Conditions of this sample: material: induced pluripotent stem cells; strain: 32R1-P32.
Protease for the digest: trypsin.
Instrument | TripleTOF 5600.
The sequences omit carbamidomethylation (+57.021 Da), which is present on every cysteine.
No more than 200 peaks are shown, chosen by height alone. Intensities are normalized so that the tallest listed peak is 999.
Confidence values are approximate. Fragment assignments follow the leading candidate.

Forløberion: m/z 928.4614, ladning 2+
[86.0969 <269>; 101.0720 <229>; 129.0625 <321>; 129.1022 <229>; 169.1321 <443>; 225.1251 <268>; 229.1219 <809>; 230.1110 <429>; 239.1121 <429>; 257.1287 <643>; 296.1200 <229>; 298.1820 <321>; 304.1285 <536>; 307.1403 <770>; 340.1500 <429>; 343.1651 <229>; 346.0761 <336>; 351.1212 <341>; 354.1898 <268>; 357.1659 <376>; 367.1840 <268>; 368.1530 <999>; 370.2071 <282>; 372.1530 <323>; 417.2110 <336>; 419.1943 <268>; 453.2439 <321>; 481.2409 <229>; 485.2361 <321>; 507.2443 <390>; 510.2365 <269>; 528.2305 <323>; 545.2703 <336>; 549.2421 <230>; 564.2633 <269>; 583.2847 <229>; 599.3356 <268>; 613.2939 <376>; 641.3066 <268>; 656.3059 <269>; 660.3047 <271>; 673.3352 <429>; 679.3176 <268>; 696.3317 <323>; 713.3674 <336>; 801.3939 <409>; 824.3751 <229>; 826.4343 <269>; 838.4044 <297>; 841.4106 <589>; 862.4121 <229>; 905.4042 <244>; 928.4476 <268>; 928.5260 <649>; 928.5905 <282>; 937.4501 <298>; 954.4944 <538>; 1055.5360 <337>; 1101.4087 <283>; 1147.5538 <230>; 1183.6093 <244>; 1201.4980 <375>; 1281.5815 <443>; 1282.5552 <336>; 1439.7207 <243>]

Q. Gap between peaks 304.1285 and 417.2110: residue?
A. That is a gap of 113.0825, so it matches leucine or isoleucine (L/I) (residue mass 113.0841).

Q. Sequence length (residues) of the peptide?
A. Its length is 16 residues.

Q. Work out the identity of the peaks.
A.
- y3 +NGN, 304.1285
- y4 +L, 417.2110
- y5 +Q, 545.2703
- y6 +Q, 673.3352
- y7 +Q, 801.3939
- b2 +VE, 229.1219
- b7, 841.4106
- b8 +L, 954.4944
- b9 +T, 1055.5360
- b10 +Q, 1183.6093
- b12 +QQ, 1439.7207
- y6-NH3, 656.3059
- b6-NH3, 696.3317
- b7-NH3, 824.3751
- b8-NH3, 937.4501
- DQQ internal, 372.1530
- IDQQ internal, 485.2361
- immonium L/I, 86.0969
- immonium Q, 101.0720

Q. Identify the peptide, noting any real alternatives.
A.
* VEIDQQQLTQQQLNGN (confidence 0.99)

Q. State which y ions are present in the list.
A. y3, y4, y5, y6 and y7.

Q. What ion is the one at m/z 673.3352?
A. The peak at m/z 673.3352 comes from y6, that is, the last 6 residues (QQLNGN), charge 1+.